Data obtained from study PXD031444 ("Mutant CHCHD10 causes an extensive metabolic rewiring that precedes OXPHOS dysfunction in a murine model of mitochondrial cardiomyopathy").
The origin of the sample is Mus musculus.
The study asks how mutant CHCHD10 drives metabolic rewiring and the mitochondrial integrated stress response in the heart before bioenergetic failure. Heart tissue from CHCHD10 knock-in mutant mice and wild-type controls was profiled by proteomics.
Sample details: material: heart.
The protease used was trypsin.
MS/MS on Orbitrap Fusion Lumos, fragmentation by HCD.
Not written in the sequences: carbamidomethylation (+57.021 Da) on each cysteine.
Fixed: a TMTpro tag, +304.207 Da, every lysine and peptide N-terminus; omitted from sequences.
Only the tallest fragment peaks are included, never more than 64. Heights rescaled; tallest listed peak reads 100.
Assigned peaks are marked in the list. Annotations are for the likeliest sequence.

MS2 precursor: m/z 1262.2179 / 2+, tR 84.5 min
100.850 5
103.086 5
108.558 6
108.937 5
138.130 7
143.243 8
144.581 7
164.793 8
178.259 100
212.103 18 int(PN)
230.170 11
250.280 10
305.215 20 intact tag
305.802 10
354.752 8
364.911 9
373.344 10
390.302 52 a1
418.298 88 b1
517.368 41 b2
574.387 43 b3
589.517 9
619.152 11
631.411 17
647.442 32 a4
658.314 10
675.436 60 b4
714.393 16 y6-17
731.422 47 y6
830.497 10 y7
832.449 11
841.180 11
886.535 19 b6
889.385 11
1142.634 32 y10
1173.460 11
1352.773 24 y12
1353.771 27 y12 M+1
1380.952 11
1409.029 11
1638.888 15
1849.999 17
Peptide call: LVGTPNPSTPLPNTVPQFIAR (good, 90%)
Mods: only the fixed ones; Molecular formula: C109[13C]7H188N28[15N]2O32; Calculated monoisotopic mass: 2522.4181 Da; Precursor mass error: +1.2 ppm; Matched intensity: 60%; Cleavages seen: 9 of 20; Precursor neutral mass: 2522.421 Da